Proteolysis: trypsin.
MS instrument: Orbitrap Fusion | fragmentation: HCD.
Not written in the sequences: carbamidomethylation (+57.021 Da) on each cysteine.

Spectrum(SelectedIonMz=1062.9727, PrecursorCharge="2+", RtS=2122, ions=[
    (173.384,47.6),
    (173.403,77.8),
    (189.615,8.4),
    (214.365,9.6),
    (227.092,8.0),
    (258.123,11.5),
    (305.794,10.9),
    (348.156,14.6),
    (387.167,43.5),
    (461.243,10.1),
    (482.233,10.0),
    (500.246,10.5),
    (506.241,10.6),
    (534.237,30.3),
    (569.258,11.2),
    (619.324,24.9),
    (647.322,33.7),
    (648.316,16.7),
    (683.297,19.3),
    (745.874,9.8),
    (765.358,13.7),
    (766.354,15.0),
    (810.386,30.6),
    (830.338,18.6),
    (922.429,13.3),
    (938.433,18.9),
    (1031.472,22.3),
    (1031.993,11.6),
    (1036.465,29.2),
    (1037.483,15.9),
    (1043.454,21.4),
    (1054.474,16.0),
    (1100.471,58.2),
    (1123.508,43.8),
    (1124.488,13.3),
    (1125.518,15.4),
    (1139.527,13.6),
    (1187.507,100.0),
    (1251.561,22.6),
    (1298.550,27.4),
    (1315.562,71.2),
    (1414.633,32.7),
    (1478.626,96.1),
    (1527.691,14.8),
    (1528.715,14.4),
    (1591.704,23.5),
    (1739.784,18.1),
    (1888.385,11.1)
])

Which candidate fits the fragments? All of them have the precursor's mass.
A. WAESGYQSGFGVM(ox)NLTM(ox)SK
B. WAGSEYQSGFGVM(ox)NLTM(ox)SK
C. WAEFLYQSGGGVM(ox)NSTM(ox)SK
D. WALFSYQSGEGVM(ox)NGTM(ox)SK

C, namely WAEFLYQSGGGVM(ox)NSTM(ox)SK. Compare the matched b and y ions: 3 for A, 2 for B, 17 for C and 2 for D.

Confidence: confident
Fragment matches:
  1187.51 y12
  1478.63 y14
  1315.56 y13
  1100.47 y11
  1123.51 y12-CH4SO
  387.17 b3
  647.32 b5
  1414.63 y14-CH4SO
  810.39 b6
  534.24 b4
  1298.55 y13-NH3
  619.32 a5
  1591.70 y15
  1251.56 y13-CH4SO
  1043.45 y10
  683.30 y6
  938.43 b7
  830.34 y7
  1054.47 parent-NH3 2+
  348.16 internal AEF
  1139.53 b10
  922.43 y9-CH4SO
  258.12 b2
  569.26 y5
  506.24 a4
  461.24 internal AEFL
  482.23 y4